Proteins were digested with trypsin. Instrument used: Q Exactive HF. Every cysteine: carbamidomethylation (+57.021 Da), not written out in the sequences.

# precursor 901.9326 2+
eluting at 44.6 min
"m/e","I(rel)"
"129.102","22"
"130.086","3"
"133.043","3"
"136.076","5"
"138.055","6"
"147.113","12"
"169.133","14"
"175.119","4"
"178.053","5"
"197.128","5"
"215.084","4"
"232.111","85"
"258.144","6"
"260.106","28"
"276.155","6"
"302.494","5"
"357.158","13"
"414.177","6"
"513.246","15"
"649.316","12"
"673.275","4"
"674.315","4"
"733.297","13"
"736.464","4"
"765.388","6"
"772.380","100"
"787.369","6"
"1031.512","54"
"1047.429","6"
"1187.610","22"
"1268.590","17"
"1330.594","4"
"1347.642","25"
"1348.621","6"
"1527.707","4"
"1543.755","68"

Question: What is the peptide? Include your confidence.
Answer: CVPVCGVPREPFEEK (very strong, 99%)

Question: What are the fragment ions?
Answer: 129.102 y1-H2O | 130.086 y1-NH3 | 133.043 a1 | 147.113 y1 | 169.133 internal VP-CO | 197.128 internal VP | 232.111 a2 | 258.144 y2-H2O | 260.106 b2 | 276.155 y2 | 357.158 b3 | 414.177 internal PVCG | 513.246 b9++ | 649.316 y5 | 673.275 b6 | 674.315 y11++ | 772.380 y13++ | 1031.512 y8 | 1187.610 y10 | 1330.594 y11-NH3 | 1347.642 y11 | 1527.707 b13 | 1543.755 y13

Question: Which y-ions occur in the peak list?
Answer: y1, y2, y5, y8, y10, y11 and y13.